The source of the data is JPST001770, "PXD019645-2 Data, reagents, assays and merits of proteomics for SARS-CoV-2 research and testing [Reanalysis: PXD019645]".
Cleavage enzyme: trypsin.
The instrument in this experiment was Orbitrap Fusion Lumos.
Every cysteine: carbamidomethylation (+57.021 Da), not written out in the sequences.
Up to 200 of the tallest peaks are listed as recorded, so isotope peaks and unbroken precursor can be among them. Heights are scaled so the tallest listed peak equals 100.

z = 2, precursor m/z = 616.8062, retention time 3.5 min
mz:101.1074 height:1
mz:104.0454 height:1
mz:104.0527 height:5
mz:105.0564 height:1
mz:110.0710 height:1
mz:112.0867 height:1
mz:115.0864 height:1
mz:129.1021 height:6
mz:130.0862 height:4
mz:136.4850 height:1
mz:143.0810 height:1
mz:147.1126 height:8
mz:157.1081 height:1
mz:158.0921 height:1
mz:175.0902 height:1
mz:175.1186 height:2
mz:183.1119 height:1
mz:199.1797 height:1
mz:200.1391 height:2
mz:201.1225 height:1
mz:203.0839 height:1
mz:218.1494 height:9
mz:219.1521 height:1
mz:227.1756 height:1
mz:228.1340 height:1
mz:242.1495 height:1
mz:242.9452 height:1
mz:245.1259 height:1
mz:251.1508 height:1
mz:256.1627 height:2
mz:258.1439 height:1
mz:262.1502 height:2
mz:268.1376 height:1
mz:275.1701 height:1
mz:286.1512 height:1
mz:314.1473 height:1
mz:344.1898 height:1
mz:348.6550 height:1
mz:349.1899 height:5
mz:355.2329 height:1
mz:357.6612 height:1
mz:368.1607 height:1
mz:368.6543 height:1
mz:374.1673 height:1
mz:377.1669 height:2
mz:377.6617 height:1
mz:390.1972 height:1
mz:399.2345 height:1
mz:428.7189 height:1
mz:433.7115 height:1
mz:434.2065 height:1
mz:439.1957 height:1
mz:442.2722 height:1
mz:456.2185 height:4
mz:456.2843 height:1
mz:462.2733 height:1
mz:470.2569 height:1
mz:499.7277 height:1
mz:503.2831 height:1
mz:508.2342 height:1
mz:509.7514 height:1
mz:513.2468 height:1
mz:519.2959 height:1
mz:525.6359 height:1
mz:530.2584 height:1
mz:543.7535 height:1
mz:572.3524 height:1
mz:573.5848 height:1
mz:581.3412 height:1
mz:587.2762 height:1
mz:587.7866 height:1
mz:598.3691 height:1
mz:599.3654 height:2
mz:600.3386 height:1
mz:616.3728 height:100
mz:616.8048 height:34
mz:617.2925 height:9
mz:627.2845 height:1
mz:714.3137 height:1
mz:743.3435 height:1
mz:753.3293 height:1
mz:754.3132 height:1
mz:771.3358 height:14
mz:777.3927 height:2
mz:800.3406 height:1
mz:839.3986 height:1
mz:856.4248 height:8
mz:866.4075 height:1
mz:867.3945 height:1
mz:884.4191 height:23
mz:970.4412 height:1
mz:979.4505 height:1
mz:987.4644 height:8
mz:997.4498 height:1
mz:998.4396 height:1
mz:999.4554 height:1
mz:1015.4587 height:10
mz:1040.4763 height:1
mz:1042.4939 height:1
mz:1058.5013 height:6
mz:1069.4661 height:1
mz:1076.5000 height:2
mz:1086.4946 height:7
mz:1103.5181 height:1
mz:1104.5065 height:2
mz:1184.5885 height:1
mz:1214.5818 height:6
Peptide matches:
1. RPSDGNSGLMAK - confident
Elemental formula: C49H85N17O18S
Calculated monoisotopic mass: 1231.5979 Da
Mass error: -0.1 ppm
Explained intensity: 53%
Backbone bonds with an ion: 9 of 11
Measured neutral mass: 1231.598 Da
Order taken from the database: S3-D4, G5-N6
Assigned peaks: 101.1074 imm K, 104.0527 imm M, 105.0564 imm M 13C, 112.0867 imm R-NH3, 129.1021 y1-H2O, 130.0862 y1-NH3, 147.1126 y1, 175.0902 int. MA-CO, 200.1391 y2-H2O, 201.1225 y2-NH3, 203.0839 int. MA, 218.1494 y2, 219.1521 y2 13C, 258.1439 int. SGL, 314.1473 b6 2+, 348.6550 b7-H2O 2+, 349.1899 y3, 357.6612 b7 2+, 377.1669 b8-H2O 2+, 377.6617 b8-NH3 2+, 433.7115 b9-H2O 2+, 439.1957 b4-NH3, 456.2185 b4, 462.2733 y4, 508.2342 b10 2+, 519.2959 y5, 543.7535 b11 2+, 616.8048 precursor 2+, 627.2845 b6, 714.3137 b7, 743.3435 a8, 753.3293 b8-H2O, 754.3132 b8-NH3, 771.3358 b8, 777.3927 y8, 856.4248 a9, 866.4075 b9-H2O, 867.3945 b9-NH3, 884.4191 b9, 979.4505 y10, 987.4644 a10, 997.4498 b10-H2O, 998.4396 b10-NH3, 1015.4587 b10, 1058.5013 y11-H2O, 1069.4661 b11-NH3, 1076.5000 y11, 1086.4946 b11